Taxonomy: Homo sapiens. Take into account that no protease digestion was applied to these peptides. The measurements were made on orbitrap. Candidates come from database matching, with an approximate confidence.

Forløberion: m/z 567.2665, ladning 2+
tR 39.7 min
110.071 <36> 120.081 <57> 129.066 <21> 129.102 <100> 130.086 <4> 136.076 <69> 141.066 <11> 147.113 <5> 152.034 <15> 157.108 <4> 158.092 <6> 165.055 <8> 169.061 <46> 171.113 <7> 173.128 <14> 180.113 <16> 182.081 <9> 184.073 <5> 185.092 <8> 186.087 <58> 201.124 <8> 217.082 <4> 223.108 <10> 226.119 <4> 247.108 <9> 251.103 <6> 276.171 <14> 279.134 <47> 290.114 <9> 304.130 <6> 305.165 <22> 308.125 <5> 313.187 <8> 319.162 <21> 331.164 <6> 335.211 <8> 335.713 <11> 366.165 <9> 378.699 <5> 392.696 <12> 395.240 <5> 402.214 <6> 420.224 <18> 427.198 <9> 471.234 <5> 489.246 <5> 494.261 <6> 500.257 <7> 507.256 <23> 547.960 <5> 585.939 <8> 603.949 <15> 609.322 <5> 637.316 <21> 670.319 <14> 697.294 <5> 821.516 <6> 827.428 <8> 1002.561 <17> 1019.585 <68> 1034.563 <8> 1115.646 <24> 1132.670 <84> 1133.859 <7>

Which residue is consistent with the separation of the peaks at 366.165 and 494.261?
Taking the difference yields 128.096, in agreement with lysine (K), residue mass 128.095.

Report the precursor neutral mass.
(m/z − 1.00728) × 2 = 1132.518 Da.

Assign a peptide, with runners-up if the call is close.
1. GQYSGFKSPY | 0.99

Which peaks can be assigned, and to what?
120.081  Imm-F
136.076  Imm-Y
158.092  a2+
169.061  b2-NH3+
182.081  y1+
186.087  b2+
279.134  y2+
290.114  YSG-H2O internal
308.125  YSG internal
313.187  KSP internal
366.165  y3+
420.224  SGFK internal
494.261  y4+

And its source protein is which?
P2X purinoceptor 7 (P2RX7, Q99572), residues 586 to 595.

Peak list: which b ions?
b2.

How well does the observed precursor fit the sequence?
The error is -0.4 ppm relative to the theoretical m/z of 567.2667.